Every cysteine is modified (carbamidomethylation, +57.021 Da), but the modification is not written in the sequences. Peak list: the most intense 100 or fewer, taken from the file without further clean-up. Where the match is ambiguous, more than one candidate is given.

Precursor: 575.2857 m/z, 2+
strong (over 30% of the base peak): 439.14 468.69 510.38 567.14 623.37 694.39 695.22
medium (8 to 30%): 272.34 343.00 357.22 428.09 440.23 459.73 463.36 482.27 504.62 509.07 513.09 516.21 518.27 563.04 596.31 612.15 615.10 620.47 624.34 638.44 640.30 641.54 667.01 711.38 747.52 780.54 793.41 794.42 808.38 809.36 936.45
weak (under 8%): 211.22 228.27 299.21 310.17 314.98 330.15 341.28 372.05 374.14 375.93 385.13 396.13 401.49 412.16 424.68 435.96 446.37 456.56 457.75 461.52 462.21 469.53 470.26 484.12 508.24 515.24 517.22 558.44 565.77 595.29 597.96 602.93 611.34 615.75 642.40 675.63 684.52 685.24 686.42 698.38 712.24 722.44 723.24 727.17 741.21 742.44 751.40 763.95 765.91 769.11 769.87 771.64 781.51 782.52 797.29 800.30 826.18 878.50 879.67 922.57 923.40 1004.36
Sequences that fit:
- NLEAVLAS(ph)PR	near certain
Modifications: phosphorylation on S8 | Precursor mass error: -1.9 ppm | Neutral mass: 1148.557 Da
Peak assignments:
y3 439.14
y7-H3PO4 695.22
precursor-NH3^2 567.14
y5 623.37
b7-NH3 694.39
y4 510.38
y7 793.41
b6 640.30
y3 iso1 440.23
b7 711.38
y2 272.34
y9^2 518.27
b3 357.22
y7 iso1 794.42
b8-H3PO4 780.54
b4 428.09
y6 722.44
b2-NH3 211.22
y8 922.57
b7 iso1 712.24
b2 228.27
b8 878.50
y3-H3PO4 341.28
y4-H3PO4 412.16
y6 iso1 723.24

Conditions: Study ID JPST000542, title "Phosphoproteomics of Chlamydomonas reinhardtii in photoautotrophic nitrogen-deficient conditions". Recorded for this sample: organism: Chlamydomonas reinhardtii; material: cells; genotype: wild type; medium: photoautotrophic, nitrogen-deficient, air with 5% CO2. The protease here was trypsin. The instrument used was LTQ Orbitrap. Fragment tolerance: 0.5 m/z.